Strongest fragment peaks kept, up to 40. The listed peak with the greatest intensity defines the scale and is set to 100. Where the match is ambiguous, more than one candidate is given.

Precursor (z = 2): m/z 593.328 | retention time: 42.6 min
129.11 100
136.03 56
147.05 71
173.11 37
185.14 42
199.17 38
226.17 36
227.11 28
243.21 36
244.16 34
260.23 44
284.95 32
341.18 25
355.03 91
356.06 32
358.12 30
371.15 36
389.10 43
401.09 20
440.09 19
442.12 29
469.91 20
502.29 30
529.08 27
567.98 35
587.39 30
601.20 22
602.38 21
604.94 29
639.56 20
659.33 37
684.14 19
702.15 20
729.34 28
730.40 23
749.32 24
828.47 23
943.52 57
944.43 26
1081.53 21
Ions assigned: y1-H2O 129.11, y1 147.05, y8 943.52, y2 260.23, y3 389.10, b2 243.21, y4 502.29, b3 358.12, y6 729.34, y8 isotope 944.43, b3-NH3 341.18, y7 828.47, b4-NH3 440.09
Likeliest peptide: NQDVQVLELK, secure
Mods: none; Monoisotopic mass: 1184.6401 Da; Explained intensity: 38%; Bond coverage: 7 of 9

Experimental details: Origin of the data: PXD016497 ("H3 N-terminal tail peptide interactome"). The sample analysed here came from Xenopus laevis. Sample details: material: egg extract; extract: biotinylated H3.3 N-terminal tail peptide pull-down, streptavidin beads. Digestion of the proteins employed trypsin. Fragmentation by HCD; spectra measured on Orbitrap Fusion. Fragment tolerance: 0.5 m/z.